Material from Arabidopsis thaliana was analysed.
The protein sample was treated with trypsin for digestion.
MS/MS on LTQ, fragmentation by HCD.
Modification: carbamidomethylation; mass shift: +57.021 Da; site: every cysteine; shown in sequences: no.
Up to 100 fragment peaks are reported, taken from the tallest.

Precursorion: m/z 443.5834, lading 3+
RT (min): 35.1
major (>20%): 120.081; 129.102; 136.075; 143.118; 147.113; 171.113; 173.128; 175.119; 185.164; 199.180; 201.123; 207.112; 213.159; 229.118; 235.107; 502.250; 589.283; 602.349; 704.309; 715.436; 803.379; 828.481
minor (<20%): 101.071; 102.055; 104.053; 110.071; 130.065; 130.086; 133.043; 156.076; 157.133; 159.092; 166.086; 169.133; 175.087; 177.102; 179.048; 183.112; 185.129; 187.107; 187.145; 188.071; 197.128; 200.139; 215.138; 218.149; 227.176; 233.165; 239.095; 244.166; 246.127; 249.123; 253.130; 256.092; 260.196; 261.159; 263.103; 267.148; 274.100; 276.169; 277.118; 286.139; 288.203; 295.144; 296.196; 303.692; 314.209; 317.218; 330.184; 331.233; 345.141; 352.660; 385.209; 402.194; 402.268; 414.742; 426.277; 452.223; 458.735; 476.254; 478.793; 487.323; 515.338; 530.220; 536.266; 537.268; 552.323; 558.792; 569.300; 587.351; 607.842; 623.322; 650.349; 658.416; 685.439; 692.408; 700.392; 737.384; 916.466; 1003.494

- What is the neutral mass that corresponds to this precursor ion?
  1327.728 Da; that is (m/z − 1.00728) times 3.

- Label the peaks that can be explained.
  175.119 [y1 +R], 452.223 [y3 +YN], 589.283 [y4 +H], 295.144 [y4++], 704.309 [y5 +D], 352.660 [y5++], 803.379 [y6 +V], 402.194 [y6++], 916.466 [y7 +I], 458.735 [y7++], 1003.494 [y8 +S], 502.250 [y8++], 558.792 [y9++ +L], 213.159 [b2 +VL], 569.300 [b10-NH3++], 185.164 [a2], 296.196 [LLS-H2O internal], 314.209 [LLS internal], 110.071 [H immonium], 136.075 [Y immonium]

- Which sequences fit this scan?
  VLLSIVDHYNR (confident)

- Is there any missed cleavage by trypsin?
  None.

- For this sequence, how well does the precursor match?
  The error is +2.7 ppm, given a calculated m/z of 443.5822.

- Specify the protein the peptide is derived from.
  26S proteasome non-ATPase regulatory subunit 7 homolog A (RPN8A, O24412), residues 23 to 33; it is shared, with other genes numbering 3.

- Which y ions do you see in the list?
  y1, y3, y4, y5, y6, y7, y8 and y9.